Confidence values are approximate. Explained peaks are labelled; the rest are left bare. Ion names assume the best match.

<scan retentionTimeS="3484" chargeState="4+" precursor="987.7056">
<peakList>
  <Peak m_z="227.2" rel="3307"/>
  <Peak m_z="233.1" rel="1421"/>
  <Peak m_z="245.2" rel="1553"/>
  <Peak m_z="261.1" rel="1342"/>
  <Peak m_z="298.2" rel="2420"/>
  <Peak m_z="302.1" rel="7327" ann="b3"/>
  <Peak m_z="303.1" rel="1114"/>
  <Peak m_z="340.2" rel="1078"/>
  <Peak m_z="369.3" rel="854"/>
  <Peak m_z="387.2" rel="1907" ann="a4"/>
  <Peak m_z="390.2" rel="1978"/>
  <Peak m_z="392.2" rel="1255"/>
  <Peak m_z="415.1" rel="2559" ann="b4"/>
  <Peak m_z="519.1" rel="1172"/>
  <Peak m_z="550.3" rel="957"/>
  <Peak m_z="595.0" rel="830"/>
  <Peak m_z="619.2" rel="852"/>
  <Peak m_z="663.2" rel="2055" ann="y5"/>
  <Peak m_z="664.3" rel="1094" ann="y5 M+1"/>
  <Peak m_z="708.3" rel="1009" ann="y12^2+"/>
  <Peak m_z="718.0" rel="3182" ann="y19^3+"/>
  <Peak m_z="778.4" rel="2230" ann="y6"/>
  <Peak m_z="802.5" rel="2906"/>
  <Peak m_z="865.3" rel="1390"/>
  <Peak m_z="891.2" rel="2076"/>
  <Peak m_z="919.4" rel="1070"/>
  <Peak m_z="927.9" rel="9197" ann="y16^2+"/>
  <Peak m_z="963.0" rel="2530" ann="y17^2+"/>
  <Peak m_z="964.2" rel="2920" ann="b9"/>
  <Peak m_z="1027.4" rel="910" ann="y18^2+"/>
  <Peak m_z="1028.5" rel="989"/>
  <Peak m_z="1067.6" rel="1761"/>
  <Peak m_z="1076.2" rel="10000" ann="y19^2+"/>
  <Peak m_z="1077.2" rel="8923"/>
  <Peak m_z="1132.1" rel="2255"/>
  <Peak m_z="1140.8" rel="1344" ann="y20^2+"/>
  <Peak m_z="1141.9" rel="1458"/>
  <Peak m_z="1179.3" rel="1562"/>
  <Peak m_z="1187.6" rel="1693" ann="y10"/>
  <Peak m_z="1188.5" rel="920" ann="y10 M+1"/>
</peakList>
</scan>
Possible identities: {"N[Deamidated]GEIPFFTGIDSPYEEPEAPELVLDSGQHDREAC[Carbamidomethyl]K": "85%", "another sequence or form": "15%"}
Monoisotopic mass: 3946.7843 Da; Mass error: +2.3 ppm; Intensity explained: 53%; Bond coverage: 12 of 34; Protein match: Probable adenylyl-sulfate kinase (cysC, O34577); Protein positions: 151-185; Organism: Bacillus subtilis; Precursor neutral mass: 3946.793 Da

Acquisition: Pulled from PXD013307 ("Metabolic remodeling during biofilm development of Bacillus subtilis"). Taxon: Bacillus subtilis subsp. subtilis NCIB 3610 = ATCC 6051 = DSM 10. Sample details: strain: NCIB 3610; material: pellicle biofilm cells; time: 28 h. Proteolysis: trypsin. Dissociation method: HCD. Fragments were measured at unit resolution, so match them within 0.5 m/z.